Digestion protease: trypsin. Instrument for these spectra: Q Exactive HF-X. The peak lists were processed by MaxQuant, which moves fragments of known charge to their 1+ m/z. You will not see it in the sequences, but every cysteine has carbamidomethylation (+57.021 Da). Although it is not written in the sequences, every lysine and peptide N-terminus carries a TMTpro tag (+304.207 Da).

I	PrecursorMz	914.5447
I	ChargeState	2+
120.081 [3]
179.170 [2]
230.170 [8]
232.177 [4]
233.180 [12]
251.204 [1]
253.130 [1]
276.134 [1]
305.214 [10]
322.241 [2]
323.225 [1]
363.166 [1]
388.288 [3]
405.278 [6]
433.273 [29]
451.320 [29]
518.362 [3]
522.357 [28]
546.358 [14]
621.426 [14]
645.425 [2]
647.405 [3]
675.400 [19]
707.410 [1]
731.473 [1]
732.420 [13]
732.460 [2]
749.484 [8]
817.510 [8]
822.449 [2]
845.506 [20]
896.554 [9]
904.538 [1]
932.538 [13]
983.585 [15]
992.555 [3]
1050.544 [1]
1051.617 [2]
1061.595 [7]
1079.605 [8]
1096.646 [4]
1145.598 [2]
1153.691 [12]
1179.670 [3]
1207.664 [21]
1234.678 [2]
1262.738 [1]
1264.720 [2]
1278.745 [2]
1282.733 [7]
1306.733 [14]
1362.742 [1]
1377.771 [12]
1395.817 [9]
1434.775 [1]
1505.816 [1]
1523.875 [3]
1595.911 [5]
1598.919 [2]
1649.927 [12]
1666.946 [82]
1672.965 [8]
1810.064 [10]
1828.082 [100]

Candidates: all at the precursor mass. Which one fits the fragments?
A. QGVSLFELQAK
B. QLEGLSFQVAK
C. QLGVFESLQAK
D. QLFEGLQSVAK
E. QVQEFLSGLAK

QLEGLSFQVAK, labeled B. How many b and y ions does each candidate match? 6 for A, 19 for B, 8 for C, 11 for D and 6 for E.

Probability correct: 99%
Peak identities:
1828.082  precursor
451.320  y1
433.273  b1
522.357  y2
1207.664  b8
845.506  b5
675.400  b3
983.585  y6
1306.733  b9
546.358  b2
621.426  y3
932.538  b6
732.420  b4
1153.691  y8
1377.771  b10
305.214  cleaved tag
1395.817  y10
896.554  y5
749.484  y4
1079.605  b7
817.510  a5
1061.595  b7-H2O
1282.733  y9
405.278  a1
647.405  a3
518.362  a2
1179.670  a8
120.081  immonium F
1051.617  a7
1264.720  y9-H2O
1278.745  a9
732.460  y4-NH3
363.166  int SFQ
904.538  a6
276.134  int FQ
731.473  y4-H2O